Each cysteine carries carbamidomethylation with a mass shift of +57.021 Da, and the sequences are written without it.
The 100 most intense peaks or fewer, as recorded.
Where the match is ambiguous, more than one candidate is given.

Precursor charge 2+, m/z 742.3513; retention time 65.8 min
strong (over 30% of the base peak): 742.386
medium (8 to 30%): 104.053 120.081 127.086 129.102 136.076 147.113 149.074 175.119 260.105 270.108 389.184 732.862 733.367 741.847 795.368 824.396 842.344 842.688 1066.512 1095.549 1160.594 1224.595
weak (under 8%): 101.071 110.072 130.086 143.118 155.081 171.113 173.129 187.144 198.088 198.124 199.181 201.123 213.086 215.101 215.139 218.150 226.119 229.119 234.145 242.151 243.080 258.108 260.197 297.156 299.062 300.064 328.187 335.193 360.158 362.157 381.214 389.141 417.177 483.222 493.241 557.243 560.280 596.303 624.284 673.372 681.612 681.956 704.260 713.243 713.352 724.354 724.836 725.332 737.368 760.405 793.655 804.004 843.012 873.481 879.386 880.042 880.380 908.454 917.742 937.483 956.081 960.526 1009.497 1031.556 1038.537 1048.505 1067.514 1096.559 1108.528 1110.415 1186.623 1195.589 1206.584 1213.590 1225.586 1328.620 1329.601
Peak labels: 147.113 -> y1; 218.150 -> y2; 493.241 -> y4; 624.284 -> y5; 737.368 -> y6; 824.396 -> y7; 937.483 -> y8; 1038.537 -> y9; 1095.549 -> y10; 1224.595 -> y11; 260.105 -> b2; 129.102 -> y1-H2O; 130.086 -> y1-NH3; 201.123 -> y2-NH3; 673.372 -> y6-CH4SO; 760.405 -> y7-CH4SO; 873.481 -> y8-CH4SO; 1031.556 -> y10-CH4SO; 1160.594 -> y11-CH4SO; 1206.584 -> y11-H2O; 243.080 -> b2-NH3; 101.071 -> Q immonium; 104.053 -> M immonium; 1096.559 -> y10 isotope
Suggested sequence: MQEGTLSLMQM[Oxidation]AK [secure, 98%]
Calculated mass: 1482.6881 Da; Intensity explained: 28%; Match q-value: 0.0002; Source protein: Acetyl-coenzyme A carboxylase carboxyl transferase subunit beta, chloroplastic (accD, P12217); Protein's organism: Marchantia polymorpha; Neutral mass: 1482.688 Da

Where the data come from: Material from Marchantia polymorpha was analysed. Recorded for this sample: run type: fraction series; material: thallus with rhizoids; pooled conditions: Tak-1, Tak-2, Mpfer-1, Mpmri-1; extract: strong cation exchange fractionation; fraction: SCX fraction 7. The enzyme used for digestion was trypsin. Spectra were recorded on Q Exactive Plus using HCD fragmentation.